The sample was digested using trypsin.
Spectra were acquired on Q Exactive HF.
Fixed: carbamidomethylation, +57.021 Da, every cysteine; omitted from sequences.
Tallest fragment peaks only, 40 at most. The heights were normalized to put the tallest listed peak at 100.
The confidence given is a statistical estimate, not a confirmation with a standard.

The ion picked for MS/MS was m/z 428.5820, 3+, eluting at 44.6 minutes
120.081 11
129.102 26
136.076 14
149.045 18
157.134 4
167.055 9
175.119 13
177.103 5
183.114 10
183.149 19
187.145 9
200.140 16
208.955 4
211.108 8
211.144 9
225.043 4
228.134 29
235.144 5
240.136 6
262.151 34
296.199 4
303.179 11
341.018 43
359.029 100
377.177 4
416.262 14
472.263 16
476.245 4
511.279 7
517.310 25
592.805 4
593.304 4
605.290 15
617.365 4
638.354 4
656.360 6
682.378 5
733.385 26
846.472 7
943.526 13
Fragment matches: {"175.119": "y1 +R", "262.151": "y2 +S", "377.177": "y3 +D", "476.245": "y4 +V", "605.290": "y5 +E", "733.385": "y6 +K", "846.472": "y7 +I", "943.526": "y8 +P", "472.263": "y8++", "228.134": "b2 +LN", "211.108": "b2-NH3", "200.140": "a2", "682.378": "int(PIKEVD)"}
Top candidate: LNIPIKEVDSR - confident, 99%
Elemental formula: C56H98N16O18
Cleavages seen: 9 of 10
Residues the ladder does not order: L1-N2